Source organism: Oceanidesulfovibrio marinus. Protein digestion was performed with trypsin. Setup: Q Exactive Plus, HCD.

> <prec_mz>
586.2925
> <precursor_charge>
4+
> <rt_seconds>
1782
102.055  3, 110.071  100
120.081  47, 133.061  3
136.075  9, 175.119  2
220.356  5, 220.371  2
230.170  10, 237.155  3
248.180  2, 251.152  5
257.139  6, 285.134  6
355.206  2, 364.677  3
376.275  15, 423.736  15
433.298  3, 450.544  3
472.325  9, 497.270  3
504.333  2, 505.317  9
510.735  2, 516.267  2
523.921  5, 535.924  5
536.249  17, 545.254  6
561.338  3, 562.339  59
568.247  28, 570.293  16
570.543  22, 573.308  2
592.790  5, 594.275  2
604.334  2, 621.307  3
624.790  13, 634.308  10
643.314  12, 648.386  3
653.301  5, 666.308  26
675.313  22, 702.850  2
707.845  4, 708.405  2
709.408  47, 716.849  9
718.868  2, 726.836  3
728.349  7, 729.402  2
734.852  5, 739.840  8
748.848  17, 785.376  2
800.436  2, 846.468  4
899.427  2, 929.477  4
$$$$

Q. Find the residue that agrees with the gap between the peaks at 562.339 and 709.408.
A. The match is phenylalanine (F): gap 147.069, residue mass 147.068.

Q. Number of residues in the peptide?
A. The peptide is 15 residues long.

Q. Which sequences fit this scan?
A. [TMT6plex]-RDM[Oxidation]EENDITFHFGEK[TMT6plex]
Match probability: 0.99

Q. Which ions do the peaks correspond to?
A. E immonium (102.06), H immonium (110.07), F immonium (120.08), cleaved tag (230.17), b2^2 (251.15), internal FH-28 (257.14), internal FH (285.13), y4^2 (355.21), y1 (376.28), y5^2 (423.74), y6^2 (497.27), y2 (505.32), b6^2 (510.74), b11^3 (545.25), y3 (562.34), b7^2 (568.25), prec-64^4 (570.29), prec-64^4+i (570.54), b12^3 (594.28), y8^2 (604.33), b8^2 (624.79), b9-18^2 (666.31), b9^2 (675.31), y4 (709.41), y10^2 (718.87), b10-18^2 (739.84), b10^2 (748.85), y5 (846.47)

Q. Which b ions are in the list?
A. b2, b6, b7, b8, b9, b10, b11 and b12.